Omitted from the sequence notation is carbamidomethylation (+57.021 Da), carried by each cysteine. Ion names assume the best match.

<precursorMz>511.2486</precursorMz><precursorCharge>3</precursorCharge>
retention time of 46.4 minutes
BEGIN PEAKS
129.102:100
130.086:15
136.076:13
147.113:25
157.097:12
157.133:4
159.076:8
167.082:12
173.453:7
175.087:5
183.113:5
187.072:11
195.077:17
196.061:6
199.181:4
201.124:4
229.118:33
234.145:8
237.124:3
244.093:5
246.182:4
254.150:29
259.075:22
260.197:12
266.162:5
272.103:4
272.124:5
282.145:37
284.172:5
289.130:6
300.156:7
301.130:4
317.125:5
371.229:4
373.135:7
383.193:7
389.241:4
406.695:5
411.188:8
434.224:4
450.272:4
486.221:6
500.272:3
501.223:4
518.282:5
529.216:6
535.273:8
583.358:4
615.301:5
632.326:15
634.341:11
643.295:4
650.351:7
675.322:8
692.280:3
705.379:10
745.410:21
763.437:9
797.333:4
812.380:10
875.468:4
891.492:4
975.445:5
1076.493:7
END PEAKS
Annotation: 147.113 (y1 +K) | 284.172 (y2 +H) | 675.322 (y5 +NNY) | 812.380 (y6 +H) | 406.695 (y6^2) | 975.445 (y7 +Y) | 1076.493 (y8 +T) | 157.097 (b2 +GV) | 272.124 (b3 +D) | 130.086 (y1-NH3) | 266.162 (y2-H2O) | 129.102 (a2) | 300.156 (internal DAL) | 529.216 (internal YHNN) | 136.076 (Imm-Y)
Call: GVDALTYHNNYHK
Certainty: 0.99
Close rivals: none found
Elemental formula: C68H98N20O21
Theoretical neutral mass: 1530.7215 Da
Mass error: +1.6 ppm
Protein match: Transcriptional regulator, MarR family (HMPREF0397_0330, D5RAU5)
Protein's organism: Fusobacterium nucleatum
Further peaks fit a co-eluting peptide: KQIAEGFVK (2+), giving 246.182 (y2) | 450.272 (y4) | 650.351 (y6) | 763.437 (y7) | 891.492 (y8)

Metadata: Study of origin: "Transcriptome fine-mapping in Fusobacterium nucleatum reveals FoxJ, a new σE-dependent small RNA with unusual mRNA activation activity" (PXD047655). Sample species: Fusobacterium nucleatum subsp. nucleatum ATCC 23726. The sample: strain: ATCC 23726; material: cells; genome: NZ_CP028109.1. enzyme=trypsin. MS/MS on Orbitrap Fusion, fragmentation by HCD.